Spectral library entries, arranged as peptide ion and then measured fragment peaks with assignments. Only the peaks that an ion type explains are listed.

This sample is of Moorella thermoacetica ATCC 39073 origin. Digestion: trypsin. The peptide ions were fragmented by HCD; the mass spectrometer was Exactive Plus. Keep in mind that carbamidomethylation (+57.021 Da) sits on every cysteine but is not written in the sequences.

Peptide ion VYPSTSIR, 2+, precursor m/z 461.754
70.066	70	Imm-P
72.082	53	Imm-V
74.061	4	Imm-T
86.097	42	Imm-L/I
112.087	2	Imm-R-NH3
136.076	100	Imm-Y
157.097	11	int. PS-CO
158.092	3	y1-NH3
167.081	2	int. PS-H2O
173.129	3	int. SI-CO
175.119	20	y1
185.092	11	int. PS
201.123	4	int. SI
235.144	77	a2
263.139	10	b2
321.681	4	y6-H2O^2
330.687	68	y6^2
375.234	4	y3
412.216	2	y7^2
476.283	18	y4
545.305	3	y5-H2O
563.314	42	y5
642.358	5	y6-H2O
643.341	5	y6-NH3
660.367	100	y6
Confidence: 99%

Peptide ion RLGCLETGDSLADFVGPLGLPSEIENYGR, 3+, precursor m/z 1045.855
268.163	10	int. GPL
325.184	4	int. GPLG
331.139	5	int. LGC
509.242	6	y4
532.749	10	y9^2
638.285	5	y5
694.820	8	b13^2
722.866	5	y13^2
729.365	9	b6
751.369	8	y6
830.408	4	b7
967.436	5	y8
1002.455	14	b9
1064.491	100	y9
1089.486	7	b10
1177.576	11	y10
1202.570	4	b11
1234.596	25	y11
1273.608	5	b12
1388.634	19	b13
1444.729	18	y13
1501.750	33	y14
1535.695	9	b14
1600.825	5	y15
1606.776	8	a15
1634.769	20	b15
1691.792	19	b16
Confidence: 99%

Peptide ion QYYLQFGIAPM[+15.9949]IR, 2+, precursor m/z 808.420
120.081	30	Imm-F
136.076	100	Imm-Y
175.119	34	y1
242.150	18	int. LQ
249.160	11	int. YL-CO
264.134	39	a2
274.119	19	b2-H2O
277.155	9	int. YL
292.129	36	b2
327.133	9	int. YY
405.213	8	int. YLQ
437.183	17	b3-H2O
438.165	31	b3-NH3
455.193	43	b3
468.294	17	y4-CH4SO
515.264	7	y4-NH3
532.292	28	y4
539.332	21	y5-CH4SO
550.270	7	b4-H2O
551.249	13	b4-NH3
568.273	8	b4
603.329	34	y5
678.321	8	b5-H2O
709.436	44	y7-CH4SO
716.416	9	y6
773.433	49	y7
799.416	14	precursor-H2O^2
826.381	7	b6-NH3
856.505	47	y8-CH4SO
920.503	42	y8
984.561	35	y9-CH4SO
1031.533	8	y9-NH3
1048.564	28	y9
1097.650	20	y10-CH4SO
1161.643	17	y10
1260.713	21	y11-CH4SO
1324.717	13	y11
Confidence: 99%

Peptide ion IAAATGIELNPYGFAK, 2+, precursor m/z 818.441
115.087	7	int. AA-CO
120.081	23	Imm-F
129.102	42	y1-H2O
130.086	9	y1-NH3
136.076	23	Imm-Y
143.081	12	int. AA
143.118	11	int. GI-CO
147.113	18	y1
157.133	36	a2
171.113	9	int. GI
173.092	8	int. AT
185.128	89	b2
201.123	7	y2-NH3
212.103	8	int. NP
214.118	19	int. AAA
218.150	19	y2
226.118	11	int. AAT-H2O
244.129	10	int. AAT
256.165	83	b3
299.207	14	a4
301.151	8	int. AATG
315.166	14	int. AAAT
327.202	15	b4
365.219	13	y3
410.239	10	b5-H2O
422.239	28	y4
457.278	8	a6
467.262	12	b6-H2O
485.272	14	b6
536.247	7	int. PYGFA
585.306	7	y5
682.355	100	y6
779.371	8	y7-NH3
796.397	42	y7
909.482	31	y8
1038.525	61	y9
1151.611	21	y10
1208.630	49	y11
1309.677	35	y12
1380.716	11	y13
Confidence: 99%

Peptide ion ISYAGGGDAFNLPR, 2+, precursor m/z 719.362
120.081	13	Imm-F
136.076	100	Imm-Y
173.128	10	a2
175.119	14	y1
183.113	5	b2-H2O
201.123	14	b2
207.113	16	int. YA-CO
223.107	12	int. SY-CO
235.107	11	int. YA
251.102	11	int. SY
255.145	4	y2-NH3
272.172	21	y2
292.129	4	int. YAG
322.139	7	int. SYA
346.176	27	b3-H2O
364.187	7	b3
385.256	5	y3
499.296	9	y4
646.369	9	y5
717.405	25	y6
832.432	5	y7
889.452	10	y8
946.473	19	y9
1003.495	71	y10
1074.531	38	y11
1237.593	9	y12
1324.627	7	y13
Confidence: 99%